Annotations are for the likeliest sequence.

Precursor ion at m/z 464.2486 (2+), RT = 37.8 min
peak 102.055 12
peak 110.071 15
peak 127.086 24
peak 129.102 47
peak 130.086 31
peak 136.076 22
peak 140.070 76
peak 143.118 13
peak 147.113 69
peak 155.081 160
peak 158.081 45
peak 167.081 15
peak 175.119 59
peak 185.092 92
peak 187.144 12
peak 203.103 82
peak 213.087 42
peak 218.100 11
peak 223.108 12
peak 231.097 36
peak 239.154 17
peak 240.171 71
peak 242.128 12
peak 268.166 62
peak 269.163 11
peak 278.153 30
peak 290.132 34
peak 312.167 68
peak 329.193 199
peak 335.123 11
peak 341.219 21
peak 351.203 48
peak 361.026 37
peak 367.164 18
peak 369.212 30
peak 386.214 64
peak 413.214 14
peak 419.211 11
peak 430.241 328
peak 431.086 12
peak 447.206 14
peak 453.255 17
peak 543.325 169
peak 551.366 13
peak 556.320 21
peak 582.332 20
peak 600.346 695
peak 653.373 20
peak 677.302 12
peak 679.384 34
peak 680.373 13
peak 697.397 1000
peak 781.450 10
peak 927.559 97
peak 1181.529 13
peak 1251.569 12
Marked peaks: 102.06 (a1), 127.09 (PG-CO internal), 155.08 (PG internal), 175.12 (y1), 203.10 (a2), 213.09 (b2-H2O), 231.10 (b2), 268.17 (PGI internal), 312.17 (y3-NH3), 329.19 (y3), 367.16 (b4-H2O), 369.21 (TPGI internal), 413.21 (y4-NH3), 430.24 (y4), 543.33 (y5), 582.33 (y6-H2O), 600.35 (y6), 679.38 (y7-H2O), 680.37 (y7-NH3), 697.40 (y7)
Assignment: ETPGITPGR (prob. 99%)
Modified residues: none
Formula: C39H66N12O14
Monoisotopic mass: 926.4821 Da
Mass error: +0.5 ppm
Neutral mass: 926.483 Da
Residues the ladder does not order: E1-T2, P7-G8

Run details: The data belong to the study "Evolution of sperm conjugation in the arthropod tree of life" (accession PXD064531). Sample conditions: organism: Cuerna striata; material: spermatostyles (pooled from several males); extract: SDS-PAGE gel slice, in-gel tryptic digest; fraction: gel slice 3. Proteins were digested with trypsin. Mass spectrometer used: Orbitrap Fusion Lumos.